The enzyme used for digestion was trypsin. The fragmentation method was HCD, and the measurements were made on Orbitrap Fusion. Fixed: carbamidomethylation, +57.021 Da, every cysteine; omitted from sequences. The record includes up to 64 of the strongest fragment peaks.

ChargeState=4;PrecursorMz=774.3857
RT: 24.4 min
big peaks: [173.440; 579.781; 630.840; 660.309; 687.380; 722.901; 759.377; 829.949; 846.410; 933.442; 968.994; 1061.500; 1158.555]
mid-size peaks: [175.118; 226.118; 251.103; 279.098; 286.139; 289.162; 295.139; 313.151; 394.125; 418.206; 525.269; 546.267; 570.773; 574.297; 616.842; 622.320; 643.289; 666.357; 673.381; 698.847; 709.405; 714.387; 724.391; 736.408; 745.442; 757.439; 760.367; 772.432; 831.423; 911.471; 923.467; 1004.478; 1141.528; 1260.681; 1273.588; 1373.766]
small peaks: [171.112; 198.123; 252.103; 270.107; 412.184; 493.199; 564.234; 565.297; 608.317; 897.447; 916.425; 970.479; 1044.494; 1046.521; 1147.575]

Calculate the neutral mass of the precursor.
(m/z − 1.00728) × 4 = 3093.514 Da.

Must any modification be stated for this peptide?
Negative.

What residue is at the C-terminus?
It is arginine (R).

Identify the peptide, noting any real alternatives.
KIKDNHPEANIIAVDYDPGASSVNQENR (prob. 0.99)

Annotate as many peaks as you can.
171.11	internal AV
175.12	y1
226.12	internal PGA
251.10	internal DY-CO
270.11	internal DPG
279.10	internal DY
286.14	internal AVD
289.16	y2
313.15	internal PGAS
394.13	internal DYD
412.18	internal PEAN
418.21	y3
525.27	internal PEANI
546.27	y4
565.30	b10-H2O 2+
570.77	y11-H2O 2+
574.30	b10 2+
579.78	y11 2+
622.32	b11-NH3 2+
630.84	b11 2+
643.29	y5-NH3
660.31	y5
687.38	b12 2+
714.39	b13-NH3 2+
722.90	b13 2+
736.41	b6
759.38	y6
772.43	b14 2+
829.95	b15 2+
846.41	y7
911.47	b16 2+
916.43	y8-NH3
933.44	y8
968.99	b17 2+
1004.48	y9
1061.50	y10
1141.53	y11-NH3
1147.58	b10
1158.56	y11
1260.68	b11
1273.59	y12
1373.77	b12

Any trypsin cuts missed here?
Yes, 2: after K1 and K3.

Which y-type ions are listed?
y1, y2, y3, y4, y5, y6, y7, y8, y9, y10, y11 and y12.

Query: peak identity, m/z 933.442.
For m/z 933.442, the assignment is y8: the last 8 residues (SSVNQENR), charge 1+.